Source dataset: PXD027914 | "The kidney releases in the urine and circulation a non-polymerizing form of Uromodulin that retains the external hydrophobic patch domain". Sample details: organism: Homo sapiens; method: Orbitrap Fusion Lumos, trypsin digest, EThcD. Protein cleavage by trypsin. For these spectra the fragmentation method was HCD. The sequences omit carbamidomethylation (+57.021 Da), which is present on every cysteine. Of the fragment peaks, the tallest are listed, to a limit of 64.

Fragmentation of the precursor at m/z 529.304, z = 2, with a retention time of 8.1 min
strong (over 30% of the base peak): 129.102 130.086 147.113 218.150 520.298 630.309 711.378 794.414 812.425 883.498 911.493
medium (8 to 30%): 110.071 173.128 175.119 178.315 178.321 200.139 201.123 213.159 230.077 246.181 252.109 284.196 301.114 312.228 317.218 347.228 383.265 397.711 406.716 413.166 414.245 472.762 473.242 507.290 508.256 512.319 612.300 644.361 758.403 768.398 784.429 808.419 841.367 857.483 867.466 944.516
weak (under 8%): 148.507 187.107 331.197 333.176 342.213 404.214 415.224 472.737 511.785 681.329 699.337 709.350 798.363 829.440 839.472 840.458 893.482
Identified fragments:
147.113,y1
246.181,y2
347.228,y3
644.361,y6
857.483,y8
944.516,y9
472.762,y9++
201.123,b2
414.245,b4
711.378,b7
812.425,b8
406.716,b8++
911.493,b9
129.102,y1-H2O
130.086,y1-NH3
839.472,y8-H2O
840.458,y8-NH3
794.414,b8-H2O
397.711,b8-H2O++
893.482,b9-H2O
173.128,a2
784.429,a8
883.498,a9
520.298,prec-H2O++
Sequences that fit:
1) LSGRPAETVK, more likely than not, 75%
2) LSGRPEATVK, less likely, 25%
The fragments do not clearly separate these candidates.
Observed mass: 1056.593 Da